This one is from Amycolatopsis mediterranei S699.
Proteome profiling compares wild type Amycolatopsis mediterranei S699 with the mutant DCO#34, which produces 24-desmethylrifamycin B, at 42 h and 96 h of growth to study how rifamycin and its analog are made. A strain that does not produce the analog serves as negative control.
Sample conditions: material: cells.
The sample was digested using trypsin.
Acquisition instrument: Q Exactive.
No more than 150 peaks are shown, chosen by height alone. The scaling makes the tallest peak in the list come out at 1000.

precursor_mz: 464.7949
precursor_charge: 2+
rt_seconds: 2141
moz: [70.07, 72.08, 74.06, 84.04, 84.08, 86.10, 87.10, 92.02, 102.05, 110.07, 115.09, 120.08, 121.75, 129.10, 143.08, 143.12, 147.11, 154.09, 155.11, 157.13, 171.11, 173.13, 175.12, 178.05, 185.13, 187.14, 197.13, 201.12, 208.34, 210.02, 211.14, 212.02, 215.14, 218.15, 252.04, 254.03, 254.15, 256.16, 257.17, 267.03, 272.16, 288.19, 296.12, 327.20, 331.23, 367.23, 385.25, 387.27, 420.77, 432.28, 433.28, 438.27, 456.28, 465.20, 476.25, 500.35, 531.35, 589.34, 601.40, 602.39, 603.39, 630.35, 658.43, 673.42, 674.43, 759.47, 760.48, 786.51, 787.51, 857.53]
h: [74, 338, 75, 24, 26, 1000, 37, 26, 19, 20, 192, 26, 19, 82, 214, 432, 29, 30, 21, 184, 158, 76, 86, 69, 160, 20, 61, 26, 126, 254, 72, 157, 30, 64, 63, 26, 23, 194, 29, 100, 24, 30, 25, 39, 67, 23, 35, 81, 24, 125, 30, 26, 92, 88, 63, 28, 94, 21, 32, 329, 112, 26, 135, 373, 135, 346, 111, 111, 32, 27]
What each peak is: y1 +K 147.11; y2 +A 218.15; y3 +L 331.23; y4 +T 432.28; y5 +V 531.35; y6 +A 602.39; y7 +A 673.42; y8 +L 786.51; y9 +A 857.53; b2 +AA 143.08; b3 +L 256.16; b4 +A 327.20; y1-H2O 129.10; y2-NH3 201.12; y8-NH3++ 385.25; y9-NH3++ 420.77; a2 115.09; prec-NH3++ 456.28; int AL-CO 157.13; int AL 185.13; int TL-CO 187.14; int TL-H2O 197.13; int TL 215.14; immonium V 72.08; immonium T 74.06; immonium K-NH3 84.08; immonium L/I 86.10; immonium L/I iso1 87.10; b3 iso1 257.17; y4 iso1 433.28; y6 iso1 603.39; y7 iso1 674.43; y8 iso1 787.51
Potential peptides:
1. AALAAVTLAK	firm
Calculated mass: 927.5753 Da | Share of listed intensity explained: 60% | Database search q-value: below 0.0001 | Protein: Large ribosomal subunit protein uL4 (rplD, A0A9R0NR99) | Location: 142-151 | Taxon: Amycolatopsis mediterranei | Stretches of unproven order: none
Probable co-eluting peptide: AVTGTLLVR (2+, m/z 465.29): b2 171.11; y1 175.12; b3 272.16; y3 387.27; y4 500.35; y5 601.40; y6 658.43; y7 759.47